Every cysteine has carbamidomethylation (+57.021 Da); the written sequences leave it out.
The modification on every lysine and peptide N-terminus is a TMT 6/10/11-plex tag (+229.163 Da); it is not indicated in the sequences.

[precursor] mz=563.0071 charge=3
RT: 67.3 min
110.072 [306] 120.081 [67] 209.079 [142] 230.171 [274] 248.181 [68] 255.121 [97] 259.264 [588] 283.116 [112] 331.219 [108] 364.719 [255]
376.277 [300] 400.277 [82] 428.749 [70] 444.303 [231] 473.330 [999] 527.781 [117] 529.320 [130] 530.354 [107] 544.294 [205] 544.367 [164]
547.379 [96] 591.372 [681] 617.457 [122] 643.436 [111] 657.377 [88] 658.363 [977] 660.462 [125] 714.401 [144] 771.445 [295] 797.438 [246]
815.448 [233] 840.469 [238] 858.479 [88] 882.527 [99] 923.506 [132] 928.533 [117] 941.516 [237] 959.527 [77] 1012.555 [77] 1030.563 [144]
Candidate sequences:
  EGLEISTALAPK (99%)
Modifications: only the fixed ones | Theoretical neutral mass: 1685.9969 Da | Error: +1.5 ppm | Cleavages seen: 9 of 11 | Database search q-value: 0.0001 | Neutral mass: 1685.999 Da | Residues whose order the peaks leave open: E1-L3
Peak assignments:
473.330 y2
658.363 b4
376.277 y1
771.445 b5
230.171 intact tag
840.469 b6-H2O
941.516 b7-H2O
544.367 y3
1030.563 b8
529.320 b3
331.219 a1
858.479 b6
959.527 b7
1012.555 b8-H2O

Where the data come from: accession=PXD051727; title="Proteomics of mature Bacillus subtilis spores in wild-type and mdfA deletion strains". Taxonomy: Bacillus subtilis PY79. Recorded for this sample: strain: PY79; material: mature spores; extract: high pH reversed-phase peptide fraction; fraction: 5. The digesting enzyme was trypsin. Instrument: Orbitrap Fusion.